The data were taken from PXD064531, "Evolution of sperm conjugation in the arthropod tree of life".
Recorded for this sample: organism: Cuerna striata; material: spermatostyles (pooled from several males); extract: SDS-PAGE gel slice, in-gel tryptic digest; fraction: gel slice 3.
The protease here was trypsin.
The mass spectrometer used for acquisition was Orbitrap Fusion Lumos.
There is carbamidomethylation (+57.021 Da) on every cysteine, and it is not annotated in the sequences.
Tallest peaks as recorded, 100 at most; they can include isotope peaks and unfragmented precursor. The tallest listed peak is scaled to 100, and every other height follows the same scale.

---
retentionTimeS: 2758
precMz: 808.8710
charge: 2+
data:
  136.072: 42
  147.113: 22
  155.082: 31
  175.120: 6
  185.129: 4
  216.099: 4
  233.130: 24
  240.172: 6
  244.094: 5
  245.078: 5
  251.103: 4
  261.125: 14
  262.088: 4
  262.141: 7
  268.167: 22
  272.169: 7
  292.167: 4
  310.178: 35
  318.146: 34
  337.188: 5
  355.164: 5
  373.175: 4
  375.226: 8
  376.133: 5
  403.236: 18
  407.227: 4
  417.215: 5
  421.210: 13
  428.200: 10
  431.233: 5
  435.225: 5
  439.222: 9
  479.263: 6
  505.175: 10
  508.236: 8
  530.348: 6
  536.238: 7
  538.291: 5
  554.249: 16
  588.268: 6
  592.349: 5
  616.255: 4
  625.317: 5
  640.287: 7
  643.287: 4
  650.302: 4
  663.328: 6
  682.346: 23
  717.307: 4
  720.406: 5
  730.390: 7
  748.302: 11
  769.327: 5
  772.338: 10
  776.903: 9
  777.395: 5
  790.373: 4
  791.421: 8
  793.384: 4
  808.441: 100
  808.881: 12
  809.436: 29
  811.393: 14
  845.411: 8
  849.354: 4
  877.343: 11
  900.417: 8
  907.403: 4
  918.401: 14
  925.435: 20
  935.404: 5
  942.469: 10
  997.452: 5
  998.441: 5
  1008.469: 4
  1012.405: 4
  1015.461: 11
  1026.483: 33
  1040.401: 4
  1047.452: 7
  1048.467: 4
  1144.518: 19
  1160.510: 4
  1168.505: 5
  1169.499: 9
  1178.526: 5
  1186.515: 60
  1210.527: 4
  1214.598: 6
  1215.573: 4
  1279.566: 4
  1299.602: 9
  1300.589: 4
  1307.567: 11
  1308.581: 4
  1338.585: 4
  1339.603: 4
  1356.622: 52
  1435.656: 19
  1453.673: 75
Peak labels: y1 +K (147.113); y2 +Y (310.178); y3 +E (439.222); y4 +D (554.249); y5 +K (682.346); y6 +E (811.393); y7 +N (925.435); y8 +T (1026.483); y9 +C (1186.515); y10 +L (1299.602); y10(2+) (650.302); y11 +G (1356.622); y12 +P (1453.673); b2 +YP (261.125); b3 +G (318.146); b4 +L (431.233); b8 (935.404); b10 +KD (1178.526); b11 +E (1307.567); y2-H2O (292.167); y3-H2O (421.210); y4-H2O (536.238); y6-H2O (793.384); y8-H2O (1008.469); y9-H2O (1168.505); y11-NH3 (1339.603); y12-H2O (1435.656); b10-H2O (1160.510); a2 (233.130); a4 (403.236); a8 (907.403); a11 (1279.566); internal PG (155.082); internal TN (216.099); internal NE (244.094); internal DE (245.078); internal CT (262.088); internal PGL (268.167); internal EKD-H2O (355.164); internal EKD (373.175); internal CTN (376.133); internal PGLC (428.200); internal CTNE (505.175); internal PGLCTN (643.287); b11 isotope (1308.581)
Best candidate: YPGLCTNEKDEYK
Probability: 90%
Calculated monoisotopic mass: 1615.7188 Da; Error: +5.3 ppm; Neutral mass: 1615.727 Da